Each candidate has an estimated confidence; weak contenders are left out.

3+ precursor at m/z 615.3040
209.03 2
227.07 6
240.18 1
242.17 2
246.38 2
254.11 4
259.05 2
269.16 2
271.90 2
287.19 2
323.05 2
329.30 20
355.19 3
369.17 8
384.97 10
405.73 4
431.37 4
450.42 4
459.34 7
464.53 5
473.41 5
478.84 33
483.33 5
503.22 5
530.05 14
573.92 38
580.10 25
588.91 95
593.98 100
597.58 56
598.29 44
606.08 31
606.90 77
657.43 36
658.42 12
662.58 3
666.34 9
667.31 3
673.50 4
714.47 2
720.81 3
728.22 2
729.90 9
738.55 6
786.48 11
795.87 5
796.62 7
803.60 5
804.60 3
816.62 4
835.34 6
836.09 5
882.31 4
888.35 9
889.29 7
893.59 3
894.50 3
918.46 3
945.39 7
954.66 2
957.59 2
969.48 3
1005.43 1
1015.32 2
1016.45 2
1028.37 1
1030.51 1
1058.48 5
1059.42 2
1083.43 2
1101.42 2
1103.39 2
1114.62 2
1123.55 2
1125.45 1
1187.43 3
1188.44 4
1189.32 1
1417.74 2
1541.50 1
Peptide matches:
1) RPDQM[+15.9949]EDGLEPEKKR, 99%
Molecular formula: C75H126N24O28S | Precursor error: +0.4 ppm | Bond coverage: 7 of 14 | Species: Homo sapiens | Precursor neutral mass: 1842.890 Da | Order taken from the database: R1-P2, Q4-D7, P11-E12, K13-R15
Interpreted peaks: b2 at 254.11 | y5(2+) at 329.30 | b3 at 369.17 | y6-H2O(2+) at 384.97 | y3 at 431.37 | y7(2+) at 450.42 | b8(2+) at 473.41 | y8(2+) at 478.84 | b9(2+) at 530.05 | b10(2+) at 593.98 | y5 at 657.43 | y5 iso1 at 658.42 | y12(2+) at 738.55 | y6 at 786.48 | y13(2+) at 795.87 | b7 at 888.35 | b8 at 945.39 | b9 at 1058.48 | b9 iso1 at 1059.42 | b10 at 1187.43

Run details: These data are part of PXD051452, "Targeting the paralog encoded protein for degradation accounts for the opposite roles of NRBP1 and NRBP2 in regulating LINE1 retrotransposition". Species: Homo sapiens. The sample: strain: MCF-7; material: cells; extract: immunoprecipitate, in-gel trypsin digest. Proteolysis was carried out with trypsin. Low-resolution MS/MS; allow 0.5 m/z on fragment masses.